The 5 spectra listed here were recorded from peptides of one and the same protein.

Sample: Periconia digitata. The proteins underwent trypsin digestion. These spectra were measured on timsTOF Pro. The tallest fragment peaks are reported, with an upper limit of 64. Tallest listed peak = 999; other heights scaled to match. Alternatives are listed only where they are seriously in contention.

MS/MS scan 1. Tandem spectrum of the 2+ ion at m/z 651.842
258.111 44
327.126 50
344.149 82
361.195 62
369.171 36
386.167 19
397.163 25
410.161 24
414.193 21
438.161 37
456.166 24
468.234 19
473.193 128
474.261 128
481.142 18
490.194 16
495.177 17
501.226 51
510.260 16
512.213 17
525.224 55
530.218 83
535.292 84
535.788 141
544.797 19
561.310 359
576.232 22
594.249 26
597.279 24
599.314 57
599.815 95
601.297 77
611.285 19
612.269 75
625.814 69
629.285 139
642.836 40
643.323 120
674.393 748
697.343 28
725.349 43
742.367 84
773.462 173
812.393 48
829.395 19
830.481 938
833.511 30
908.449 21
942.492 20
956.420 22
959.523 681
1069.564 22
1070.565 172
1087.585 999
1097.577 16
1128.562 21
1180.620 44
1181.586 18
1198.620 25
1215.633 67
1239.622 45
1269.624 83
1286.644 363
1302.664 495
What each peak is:
y2	361.195
y4	561.310
y5	674.393
y6	773.462
y7	830.481
y8	959.523
y9	1087.585
y10	1215.633
b3	344.149
b4	473.193
b5	530.218
b6	629.285
b7	742.367
b8	829.395
b9	942.492
b10	1128.562
y9-18	1069.564
y9-17	1070.565
y9-18^2+	535.292
y10-17	1198.620
y10-18^2+	599.314
y10-17^2+	599.815
b3-17	327.126
b4-17	456.166
b7-17	725.349
precursor-18^2+	642.836
precursor-17^2+	643.323
precursor	1302.664
int. QQE	386.167
int. QEGV	414.193
Rank 1: SQQEGVLSLWR (99%)

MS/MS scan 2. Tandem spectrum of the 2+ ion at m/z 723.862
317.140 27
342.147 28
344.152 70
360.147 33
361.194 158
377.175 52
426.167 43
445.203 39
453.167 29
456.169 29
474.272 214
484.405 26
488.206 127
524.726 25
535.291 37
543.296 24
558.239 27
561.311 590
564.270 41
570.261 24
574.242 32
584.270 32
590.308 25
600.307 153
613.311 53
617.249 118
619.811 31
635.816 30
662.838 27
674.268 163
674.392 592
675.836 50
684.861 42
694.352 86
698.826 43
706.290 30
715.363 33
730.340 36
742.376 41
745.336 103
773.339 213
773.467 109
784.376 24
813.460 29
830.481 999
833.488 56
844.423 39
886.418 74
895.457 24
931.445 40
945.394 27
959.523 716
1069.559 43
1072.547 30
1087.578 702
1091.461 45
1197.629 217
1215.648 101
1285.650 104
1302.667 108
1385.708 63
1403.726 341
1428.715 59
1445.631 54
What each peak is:
y2	361.194
y3	474.272
y4	561.311
y5	674.392
y6	773.467
y7	830.481
y8	959.523
y9	1087.578
y10	1215.648
y11	1302.667
b3	360.147
b4	488.206
b5	617.249
b6	674.268
b7	773.339
b8	886.418
y4-18	543.296
y7-17	813.460
y9-18	1069.559
y9-18^2+	535.291
y10-18	1197.629
y11-17	1285.650
a7	745.336
int. SQQ	344.152
Rank 1: [+43.0058]-TSQQEGVLSLWR (90%)

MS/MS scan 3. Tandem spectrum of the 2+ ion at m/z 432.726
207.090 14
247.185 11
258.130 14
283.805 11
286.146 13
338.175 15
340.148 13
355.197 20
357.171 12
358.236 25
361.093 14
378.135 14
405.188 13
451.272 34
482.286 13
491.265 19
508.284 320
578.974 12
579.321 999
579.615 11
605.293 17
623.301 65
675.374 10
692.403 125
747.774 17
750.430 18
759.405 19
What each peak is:
y4	508.284
y5	579.321
y6	692.403
b4	357.171
y6-17	675.374
Rank 1: DGIAGLYR (99%)

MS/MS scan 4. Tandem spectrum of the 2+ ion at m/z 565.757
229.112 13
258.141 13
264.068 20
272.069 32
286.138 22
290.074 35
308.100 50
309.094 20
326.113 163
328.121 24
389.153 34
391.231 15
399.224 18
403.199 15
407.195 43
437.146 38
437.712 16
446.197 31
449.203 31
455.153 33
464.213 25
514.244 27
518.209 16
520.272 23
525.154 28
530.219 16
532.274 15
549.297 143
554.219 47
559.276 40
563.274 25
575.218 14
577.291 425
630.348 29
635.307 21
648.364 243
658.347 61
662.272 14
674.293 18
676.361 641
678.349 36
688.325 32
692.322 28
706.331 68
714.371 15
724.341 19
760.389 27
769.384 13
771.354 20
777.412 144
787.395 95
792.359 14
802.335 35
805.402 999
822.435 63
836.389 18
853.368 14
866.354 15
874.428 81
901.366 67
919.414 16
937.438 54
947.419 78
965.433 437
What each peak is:
y2	326.113
y3	455.153
y4	554.219
y6	724.341
b3	407.195
b4	464.213
b5	577.291
b6	676.361
b7	805.402
b7^2+	403.199
b8	965.433
y3-18	437.146
y6-18	706.331
b4-18	446.197
b5-18	559.276
b6-18	658.347
b7-18	787.395
b8-18	947.419
a5	549.297
a6	648.364
a7	777.412
a8	937.438
int. DGI	286.138
Rank 1: KYDGIVEC[+57.0215]F (99%)

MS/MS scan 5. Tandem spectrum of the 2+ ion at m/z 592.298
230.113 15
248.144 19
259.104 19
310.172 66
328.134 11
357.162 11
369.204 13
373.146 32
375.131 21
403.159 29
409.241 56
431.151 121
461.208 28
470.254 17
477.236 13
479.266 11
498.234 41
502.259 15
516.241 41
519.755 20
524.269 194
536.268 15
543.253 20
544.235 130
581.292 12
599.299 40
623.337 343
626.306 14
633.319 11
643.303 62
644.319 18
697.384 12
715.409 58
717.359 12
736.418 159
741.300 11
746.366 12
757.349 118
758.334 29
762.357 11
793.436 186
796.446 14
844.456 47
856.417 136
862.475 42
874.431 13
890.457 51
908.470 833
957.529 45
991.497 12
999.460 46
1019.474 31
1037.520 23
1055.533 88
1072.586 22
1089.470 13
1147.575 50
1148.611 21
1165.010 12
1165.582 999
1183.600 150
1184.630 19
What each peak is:
y2	310.172
y3	409.241
y4	524.269
y5	623.337
y6	736.418
y7	793.436
y8	908.470
y9	1055.533
b8	874.431
y8-18	890.457
y9-18	1037.520
y9-17^2+	519.755
b2-17	259.104
b3-18	373.146
b4-17	431.151
b5-18	543.253
b5-17	544.235
b6-17	643.303
b7-18	757.349
b7-17	758.334
b8-18	856.417
b9-18	1019.474
Rank 1: QFN[+0.9840]GLVDVYK (99%)

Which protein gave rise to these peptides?
ADP/ATP translocase (PDIGIT_LOCUS3987, A0A9W4U8G7).

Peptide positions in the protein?
KYDGIVECF (57-65), TSQQEGVLSLWR (68-79), SQQEGVLSLWR (69-79), QFNGLVDVYK (161-170), DGIAGLYR (176-183).

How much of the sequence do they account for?
They cover 39 of 310 residues (13%).